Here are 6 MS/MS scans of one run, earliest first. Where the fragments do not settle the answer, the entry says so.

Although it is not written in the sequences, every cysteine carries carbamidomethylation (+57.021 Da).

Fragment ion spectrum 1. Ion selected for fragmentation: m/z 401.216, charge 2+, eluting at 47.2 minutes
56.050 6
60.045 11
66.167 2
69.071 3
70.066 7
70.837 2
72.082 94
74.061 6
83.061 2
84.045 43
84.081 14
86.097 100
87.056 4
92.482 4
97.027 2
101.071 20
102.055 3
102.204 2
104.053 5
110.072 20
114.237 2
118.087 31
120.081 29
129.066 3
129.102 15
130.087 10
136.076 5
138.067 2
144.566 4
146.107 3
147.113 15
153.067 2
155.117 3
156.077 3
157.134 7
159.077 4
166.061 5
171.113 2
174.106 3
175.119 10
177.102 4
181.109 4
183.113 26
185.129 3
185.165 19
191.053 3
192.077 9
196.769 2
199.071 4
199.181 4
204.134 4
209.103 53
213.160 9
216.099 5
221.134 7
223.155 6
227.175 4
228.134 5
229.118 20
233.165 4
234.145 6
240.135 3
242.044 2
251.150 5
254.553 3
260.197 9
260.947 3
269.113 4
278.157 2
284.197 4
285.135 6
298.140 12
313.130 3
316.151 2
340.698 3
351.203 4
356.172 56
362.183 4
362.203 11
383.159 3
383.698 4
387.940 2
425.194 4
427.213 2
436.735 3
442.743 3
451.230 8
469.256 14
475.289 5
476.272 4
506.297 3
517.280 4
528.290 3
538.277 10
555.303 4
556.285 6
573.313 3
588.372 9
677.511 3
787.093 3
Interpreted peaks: 118.087 is y1 +V, 209.103 is b2 +AH, 356.172 is b3 +F, 469.256 is b4 +L, 556.285 is b5 +S, 228.134 is y2-H2O, 229.118 is y2-NH3, 316.151 is y3-NH3, 538.277 is b5-H2O, 181.109 is a2, 528.290 is a5, 216.099 is internal-SQ, 285.135 is internal-HF, 60.045 is immonium S, 72.082 is immonium V, 84.045 is immonium Q-NH3, 86.097 is immonium L/I, 101.071 is immonium Q, 110.072 is immonium H, 120.081 is immonium F
Best candidate: AHFLSQV
Conf.: 55%

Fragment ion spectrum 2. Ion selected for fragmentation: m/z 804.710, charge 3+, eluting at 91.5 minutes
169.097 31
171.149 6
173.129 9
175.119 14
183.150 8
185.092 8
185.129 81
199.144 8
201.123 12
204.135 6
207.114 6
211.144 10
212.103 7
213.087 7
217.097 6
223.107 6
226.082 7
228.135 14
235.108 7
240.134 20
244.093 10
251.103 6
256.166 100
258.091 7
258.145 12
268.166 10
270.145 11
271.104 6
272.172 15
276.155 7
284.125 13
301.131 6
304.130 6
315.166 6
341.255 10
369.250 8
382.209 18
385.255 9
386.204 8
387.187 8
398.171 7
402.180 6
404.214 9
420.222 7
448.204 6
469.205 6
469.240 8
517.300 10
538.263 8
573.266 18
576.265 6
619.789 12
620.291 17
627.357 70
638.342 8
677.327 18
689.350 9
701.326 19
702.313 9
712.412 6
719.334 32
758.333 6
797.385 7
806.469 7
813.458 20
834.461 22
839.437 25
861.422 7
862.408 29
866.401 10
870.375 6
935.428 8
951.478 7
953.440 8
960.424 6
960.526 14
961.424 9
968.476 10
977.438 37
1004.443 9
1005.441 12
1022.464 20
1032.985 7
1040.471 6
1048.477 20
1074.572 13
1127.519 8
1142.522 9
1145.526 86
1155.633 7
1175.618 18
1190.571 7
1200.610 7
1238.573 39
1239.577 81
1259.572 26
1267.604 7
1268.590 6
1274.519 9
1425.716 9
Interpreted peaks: -
Best candidate: unidentified

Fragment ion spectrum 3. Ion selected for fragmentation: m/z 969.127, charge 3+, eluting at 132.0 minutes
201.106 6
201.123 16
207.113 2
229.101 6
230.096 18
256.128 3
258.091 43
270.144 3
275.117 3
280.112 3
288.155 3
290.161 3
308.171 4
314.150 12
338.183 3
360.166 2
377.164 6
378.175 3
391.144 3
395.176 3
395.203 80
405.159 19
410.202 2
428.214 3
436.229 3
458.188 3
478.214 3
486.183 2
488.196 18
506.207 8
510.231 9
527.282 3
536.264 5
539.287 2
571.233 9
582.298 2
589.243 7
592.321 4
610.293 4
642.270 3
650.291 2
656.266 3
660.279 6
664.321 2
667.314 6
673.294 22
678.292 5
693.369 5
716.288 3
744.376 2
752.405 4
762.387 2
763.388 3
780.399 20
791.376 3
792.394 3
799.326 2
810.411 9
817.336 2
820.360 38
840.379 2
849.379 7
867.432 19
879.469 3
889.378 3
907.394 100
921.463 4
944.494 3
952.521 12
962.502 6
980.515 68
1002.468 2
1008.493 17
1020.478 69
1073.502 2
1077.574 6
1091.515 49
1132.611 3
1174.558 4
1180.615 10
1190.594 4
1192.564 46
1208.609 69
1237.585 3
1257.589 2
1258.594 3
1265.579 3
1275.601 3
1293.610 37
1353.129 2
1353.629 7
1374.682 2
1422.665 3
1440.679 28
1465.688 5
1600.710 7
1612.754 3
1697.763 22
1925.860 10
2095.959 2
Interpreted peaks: -
Best candidate: none found

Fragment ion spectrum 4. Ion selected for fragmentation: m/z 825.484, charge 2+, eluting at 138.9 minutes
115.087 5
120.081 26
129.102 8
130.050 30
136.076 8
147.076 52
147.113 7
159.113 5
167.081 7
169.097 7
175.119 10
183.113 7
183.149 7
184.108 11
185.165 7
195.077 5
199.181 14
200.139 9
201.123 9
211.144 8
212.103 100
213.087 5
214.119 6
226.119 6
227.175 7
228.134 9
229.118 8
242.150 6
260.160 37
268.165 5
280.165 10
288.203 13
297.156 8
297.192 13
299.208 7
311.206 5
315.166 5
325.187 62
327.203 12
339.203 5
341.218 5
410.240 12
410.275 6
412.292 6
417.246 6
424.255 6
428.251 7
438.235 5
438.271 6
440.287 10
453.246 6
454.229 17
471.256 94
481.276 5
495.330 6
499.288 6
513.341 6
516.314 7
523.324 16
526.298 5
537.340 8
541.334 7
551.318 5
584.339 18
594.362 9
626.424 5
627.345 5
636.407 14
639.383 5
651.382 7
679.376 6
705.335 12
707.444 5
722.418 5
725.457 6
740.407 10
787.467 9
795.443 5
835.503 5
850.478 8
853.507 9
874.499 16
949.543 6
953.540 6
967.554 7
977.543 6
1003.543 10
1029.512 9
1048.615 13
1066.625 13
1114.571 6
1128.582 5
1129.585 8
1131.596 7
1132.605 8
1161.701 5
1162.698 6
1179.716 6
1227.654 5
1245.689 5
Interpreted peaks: -
Best candidate: not identified

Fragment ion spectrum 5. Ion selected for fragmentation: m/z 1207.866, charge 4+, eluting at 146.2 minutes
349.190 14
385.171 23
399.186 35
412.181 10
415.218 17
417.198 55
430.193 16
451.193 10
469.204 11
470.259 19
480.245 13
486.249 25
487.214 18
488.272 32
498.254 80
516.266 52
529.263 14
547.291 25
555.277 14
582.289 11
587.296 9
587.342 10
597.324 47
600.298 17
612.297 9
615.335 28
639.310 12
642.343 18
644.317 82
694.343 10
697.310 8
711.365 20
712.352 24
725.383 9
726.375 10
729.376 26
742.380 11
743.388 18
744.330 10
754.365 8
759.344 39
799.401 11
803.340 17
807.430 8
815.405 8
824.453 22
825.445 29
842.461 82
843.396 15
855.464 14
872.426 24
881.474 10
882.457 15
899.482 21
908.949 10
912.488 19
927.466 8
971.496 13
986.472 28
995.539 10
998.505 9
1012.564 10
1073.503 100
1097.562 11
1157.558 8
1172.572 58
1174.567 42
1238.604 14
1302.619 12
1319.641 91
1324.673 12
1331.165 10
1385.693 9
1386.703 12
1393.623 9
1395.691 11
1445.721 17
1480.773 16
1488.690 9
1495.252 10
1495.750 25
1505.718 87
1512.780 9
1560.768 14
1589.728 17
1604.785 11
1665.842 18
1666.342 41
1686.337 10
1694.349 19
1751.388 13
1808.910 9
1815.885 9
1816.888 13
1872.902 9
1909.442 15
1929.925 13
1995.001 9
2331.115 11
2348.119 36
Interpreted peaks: -
Best candidate: unassigned

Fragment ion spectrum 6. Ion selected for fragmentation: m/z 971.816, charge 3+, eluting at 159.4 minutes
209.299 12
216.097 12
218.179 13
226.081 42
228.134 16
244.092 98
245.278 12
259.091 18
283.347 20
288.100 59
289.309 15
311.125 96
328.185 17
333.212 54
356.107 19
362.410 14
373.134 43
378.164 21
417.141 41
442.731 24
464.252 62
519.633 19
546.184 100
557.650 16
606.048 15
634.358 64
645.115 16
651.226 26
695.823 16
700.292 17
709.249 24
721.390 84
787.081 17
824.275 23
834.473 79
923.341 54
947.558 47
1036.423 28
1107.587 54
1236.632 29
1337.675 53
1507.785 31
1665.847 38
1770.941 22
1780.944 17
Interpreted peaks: -
Best candidate: none found

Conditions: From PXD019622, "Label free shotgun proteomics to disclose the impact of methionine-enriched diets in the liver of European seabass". The sample derives from Dicentrarchus labrax. Liver protein extracted in urea/thiourea/CHAPS, 2-D cleanup, SP3 preparation, Trypsin/LysC digestion; nanoLC on 50 cm C18 EASY-Spray column coupled to Q Exactive, positive DDA top-10 HCD; TOP3 precursor-intensity label-free quantification. Conditions of this sample: material: liver; time: 85 days of feeding. Proteins were digested with trypsin. The mass spectrometer used for acquisition was Q Exactive.